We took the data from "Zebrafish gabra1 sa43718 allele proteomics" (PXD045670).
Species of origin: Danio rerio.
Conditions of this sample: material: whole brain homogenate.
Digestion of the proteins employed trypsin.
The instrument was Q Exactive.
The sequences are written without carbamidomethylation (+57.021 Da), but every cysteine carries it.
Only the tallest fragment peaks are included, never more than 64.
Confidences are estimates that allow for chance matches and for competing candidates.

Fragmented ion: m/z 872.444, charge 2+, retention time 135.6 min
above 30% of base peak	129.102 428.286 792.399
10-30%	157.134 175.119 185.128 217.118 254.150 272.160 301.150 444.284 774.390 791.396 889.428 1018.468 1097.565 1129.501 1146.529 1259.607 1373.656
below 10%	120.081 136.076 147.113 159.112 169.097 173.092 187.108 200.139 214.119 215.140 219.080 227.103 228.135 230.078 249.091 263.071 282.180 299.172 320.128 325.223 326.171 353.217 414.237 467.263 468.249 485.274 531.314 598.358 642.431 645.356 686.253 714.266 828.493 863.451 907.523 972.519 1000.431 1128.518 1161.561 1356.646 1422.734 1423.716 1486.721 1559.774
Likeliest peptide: AISVNIQEDENSPTVK (99%)
Mods: none | Formula: C73H122N20O29 | Explained intensity: 50% | Backbone bonds with an ion: 11 of 15 | Protein's organism: Danio rerio | Residues the ladder does not order: A1-I2, D9-E10, P13-V15
Interpreted peaks: y1 (147.113), y4 (444.284), y5 (531.314), y6 (645.356), y8 (889.428), y9 (1018.468), y10 (1146.529), y11 (1259.607), y12 (1373.656), b2 (185.128), b3 (272.160), b5 (485.274), b6 (598.358), y1-H2O (129.102), y10-H2O (1128.518), y10-NH3 (1129.501), b3-H2O (254.150), b4-H2O (353.217), b5-H2O (467.263), b5-NH3 (468.249), a2 (157.134), int. SV-CO (159.112), int. SV-H2O (169.097), int. SV (187.108), int. NI-CO (200.139), int. VN (214.119), int. NI (228.135), int. SVN (301.150), int. ISVN (414.237)